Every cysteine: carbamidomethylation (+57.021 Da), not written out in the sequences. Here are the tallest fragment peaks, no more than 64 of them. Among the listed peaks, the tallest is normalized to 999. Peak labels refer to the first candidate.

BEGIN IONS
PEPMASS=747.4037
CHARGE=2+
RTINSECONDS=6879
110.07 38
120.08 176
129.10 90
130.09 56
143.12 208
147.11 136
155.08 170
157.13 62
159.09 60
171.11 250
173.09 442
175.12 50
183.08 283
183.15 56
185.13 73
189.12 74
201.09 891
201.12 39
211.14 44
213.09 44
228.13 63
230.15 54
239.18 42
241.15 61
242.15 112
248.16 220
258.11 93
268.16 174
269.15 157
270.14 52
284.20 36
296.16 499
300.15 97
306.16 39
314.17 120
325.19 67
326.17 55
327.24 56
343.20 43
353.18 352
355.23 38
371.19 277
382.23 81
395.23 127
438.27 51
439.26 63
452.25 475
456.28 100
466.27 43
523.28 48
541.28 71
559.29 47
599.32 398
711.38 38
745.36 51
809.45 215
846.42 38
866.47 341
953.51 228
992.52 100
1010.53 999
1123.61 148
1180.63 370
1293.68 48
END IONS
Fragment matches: 147.11 y1+ +K; 248.16 y2+ +T; 395.23 y3+ +F; 452.25 y4+ +G; 599.32 y5+ +F; 809.45 y7+ +PL; 866.47 y8+ +G; 953.51 y9+ +S; 1010.53 y10+ +G; 1123.61 y11+ +L; 1180.63 y12+ +G; 201.09 b2+ +EA; 314.17 b3+ +L; 371.19 b4+ +G; 129.10 y1-H2O+; 130.09 y1-NH3+; 230.15 y2-H2O+; 992.52 y10-H2O+; 183.08 b2-H2O+; 296.16 b3-H2O+; 353.18 b4-H2O+; 466.27 b5-H2O+; 523.28 b6-H2O+; 173.09 a2+; 343.20 a4+; 143.12 LG-CO internal; 155.08 GP internal; 157.13 AL-CO internal; 171.11 LG internal; 183.15 PL-CO internal; 185.13 AL internal; 211.14 PL internal; 228.13 GLG internal; 242.15 ALG internal; 268.16 GPL internal; 284.20 LGL internal; 355.23 ALGL internal; 120.08 imm. F
Likeliest peptide: EALGLGSGPLFGFTK 99%
Chemical formula: C70H108N16O20; Monoisotopic mass: 1492.7926 Da; Precursor mass error: +0.2 ppm; Backbone bonds with an ion: 12 of 14; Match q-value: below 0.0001; Precursor neutral mass: 1492.793 Da

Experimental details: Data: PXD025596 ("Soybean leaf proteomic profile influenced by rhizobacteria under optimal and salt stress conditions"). Source organism: Glycine max. The sample was digested using trypsin. What were the spectra measured on? Q Exactive HF.